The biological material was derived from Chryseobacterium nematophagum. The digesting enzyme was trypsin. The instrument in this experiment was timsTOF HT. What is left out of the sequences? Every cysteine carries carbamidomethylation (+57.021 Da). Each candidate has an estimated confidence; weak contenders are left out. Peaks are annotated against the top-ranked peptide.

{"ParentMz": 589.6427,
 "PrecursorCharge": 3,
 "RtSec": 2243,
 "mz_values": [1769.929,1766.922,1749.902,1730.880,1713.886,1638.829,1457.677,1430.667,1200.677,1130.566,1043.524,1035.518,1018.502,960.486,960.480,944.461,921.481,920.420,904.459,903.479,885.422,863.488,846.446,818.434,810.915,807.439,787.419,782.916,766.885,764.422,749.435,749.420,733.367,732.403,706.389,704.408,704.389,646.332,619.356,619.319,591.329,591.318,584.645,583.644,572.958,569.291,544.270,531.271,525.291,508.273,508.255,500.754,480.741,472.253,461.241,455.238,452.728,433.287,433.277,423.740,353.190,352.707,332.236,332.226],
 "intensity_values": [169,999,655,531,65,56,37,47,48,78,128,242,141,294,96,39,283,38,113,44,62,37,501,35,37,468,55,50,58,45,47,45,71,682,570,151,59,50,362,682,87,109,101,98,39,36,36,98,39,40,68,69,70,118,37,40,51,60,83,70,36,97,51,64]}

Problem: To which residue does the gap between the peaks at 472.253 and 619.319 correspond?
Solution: Subtraction gives 147.066, which matches the residue mass of phenylalanine (F) (147.068).

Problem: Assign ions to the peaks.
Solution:
mz,ion
332.226,y3
433.277,y4
452.728,y8-NH3(2+)
461.241,y8(2+)
472.253,b4
480.741,b8(2+)
531.271,b9(2+)
583.644,parent-H2O(3+)
619.319,b5
619.356,y5
704.408,a6
706.389,y6
732.403,b6
807.439,y7
810.915,b14(2+)
846.446,b7
903.479,y8-H2O
904.459,y8-NH3
921.481,y8
960.486,b8
1018.502,y9-NH3
1035.518,y9
1043.524,b9-H2O
1130.566,b10-H2O
1766.922,parent

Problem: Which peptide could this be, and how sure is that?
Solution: SLRDFINNTSWTGKK (confidence 99%)

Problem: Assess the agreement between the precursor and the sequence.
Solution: -2.7 ppm, based on a calculated m/z of 589.6443.